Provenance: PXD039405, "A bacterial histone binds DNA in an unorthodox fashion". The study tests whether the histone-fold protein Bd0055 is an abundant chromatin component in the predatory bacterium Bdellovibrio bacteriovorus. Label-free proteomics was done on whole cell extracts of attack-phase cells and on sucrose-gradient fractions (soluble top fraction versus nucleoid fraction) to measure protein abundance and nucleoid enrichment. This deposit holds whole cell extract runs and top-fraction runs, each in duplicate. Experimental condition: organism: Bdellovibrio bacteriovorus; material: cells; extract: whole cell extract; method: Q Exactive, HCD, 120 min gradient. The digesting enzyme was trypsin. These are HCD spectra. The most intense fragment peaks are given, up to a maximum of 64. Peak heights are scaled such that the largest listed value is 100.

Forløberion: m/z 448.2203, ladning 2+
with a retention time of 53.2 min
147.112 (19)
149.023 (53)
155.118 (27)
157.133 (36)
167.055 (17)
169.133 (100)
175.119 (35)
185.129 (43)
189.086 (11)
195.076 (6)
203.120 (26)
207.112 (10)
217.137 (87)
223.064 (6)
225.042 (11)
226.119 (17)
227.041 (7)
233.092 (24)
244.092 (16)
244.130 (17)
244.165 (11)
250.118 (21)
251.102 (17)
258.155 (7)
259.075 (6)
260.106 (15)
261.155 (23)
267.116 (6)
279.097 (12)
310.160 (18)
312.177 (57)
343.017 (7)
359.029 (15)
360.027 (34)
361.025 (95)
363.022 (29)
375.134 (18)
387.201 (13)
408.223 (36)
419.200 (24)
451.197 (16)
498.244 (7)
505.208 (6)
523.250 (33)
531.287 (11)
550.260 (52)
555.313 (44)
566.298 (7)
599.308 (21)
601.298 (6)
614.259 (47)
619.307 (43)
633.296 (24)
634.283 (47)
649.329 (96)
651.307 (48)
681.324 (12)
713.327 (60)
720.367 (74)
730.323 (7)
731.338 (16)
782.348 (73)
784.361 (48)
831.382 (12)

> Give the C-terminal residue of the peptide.
Lysine, symbol K.

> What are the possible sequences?
IMQDFNK - near certain, 99%

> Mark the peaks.
217.137: a2, 782.348: y6, 651.307: y5, 634.283: y5-NH3, 408.223: y3, 523.250: y4, 633.296: y5-H2O, 261.155: y2, 147.112: y1, 375.134: int(MQD), 244.130: y2-NH3

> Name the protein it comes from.
Methyltransferase (AZI85_10920, A0A150WC64, Bdellovibrio bacteriovorus), residues 188 to 194; number of other genes with the same peptide: 1.

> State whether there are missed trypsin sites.
None present.

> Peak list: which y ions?
y1, y2, y3, y4, y5 and y6.

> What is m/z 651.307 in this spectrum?
The identity of the m/z 651.307 peak is y5: the last 5 residues (QDFNK), charge 1+.